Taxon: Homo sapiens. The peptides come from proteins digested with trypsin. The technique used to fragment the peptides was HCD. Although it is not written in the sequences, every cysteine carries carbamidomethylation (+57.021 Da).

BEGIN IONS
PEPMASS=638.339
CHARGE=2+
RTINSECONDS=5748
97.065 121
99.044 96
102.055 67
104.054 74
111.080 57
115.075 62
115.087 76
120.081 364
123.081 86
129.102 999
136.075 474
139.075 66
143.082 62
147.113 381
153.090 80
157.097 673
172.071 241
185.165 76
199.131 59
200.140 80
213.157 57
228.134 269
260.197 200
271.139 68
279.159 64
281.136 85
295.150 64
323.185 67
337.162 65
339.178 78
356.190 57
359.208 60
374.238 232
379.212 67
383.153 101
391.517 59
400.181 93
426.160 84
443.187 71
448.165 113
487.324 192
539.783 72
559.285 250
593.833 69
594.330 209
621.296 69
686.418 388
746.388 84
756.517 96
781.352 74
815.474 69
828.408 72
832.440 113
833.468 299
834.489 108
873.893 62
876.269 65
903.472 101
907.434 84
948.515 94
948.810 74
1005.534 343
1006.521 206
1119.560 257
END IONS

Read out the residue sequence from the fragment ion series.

The precursor at m/z 638.339, charge 2+, has a neutral mass of 1274.663 Da.

Beginning at water plus a proton (19.018), read the y ions from the C-terminus:
y1 147.113: +128.095 = K
y2 260.197: +113.084 = L/I
y3 374.238: +114.041 = N
y4 487.324: +113.086 = L/I
y6 686.418: +199.094 = a gap (could be A + Q, in either order)
y8 948.515: +262.097 = a gap (could be D + F, or M + M, in either order)
y9 1005.534: +57.019 = G
What is left from the last y ion to MH+: 270.14 = a gap (could be N + R, in either order)

The b ions, taken from the N-terminus, build up from a proton (1.007):
b? 157.097: +156.090 = a gap (could be R, or G + V, in either order)
b? 271.139: +114.042 = N
b? 443.187: +172.048 = a gap (could be D + G, in either order)

b 443.187 plus y 948.515 differs from the neutral mass plus two protons by 115.02 = D
b 443.187 plus y 686.418 differs from the neutral mass plus two protons by 147.07 = F

The steps fix {156.090}NGDF{199.094}LNLK, where a mass stands for residues that they leave open. Each L may be isoleucine.

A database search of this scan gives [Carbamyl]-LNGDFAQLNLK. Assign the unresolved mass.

The gap of 156.090 is [Carbamyl]-L, calculated 156.090.
The gap of 199.094 is AQ, calculated 199.096.
Peptide mass: 1274.662 Da (calculated).

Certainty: 0.99
Matched peaks: 147.113 y1 | 260.197 y2 | 374.238 y3 | 487.324 y4 | 686.418 y6 | 948.515 y8 | 1005.534 y9 | 157.097 b1 | 271.139 b2 | 443.187 b4 | 426.160 b4-NH3 | 129.102 a1 | 172.071 internal NG | 200.140 internal LN-CO | 228.134 internal LN | 356.190 internal QLN | 120.081 imm F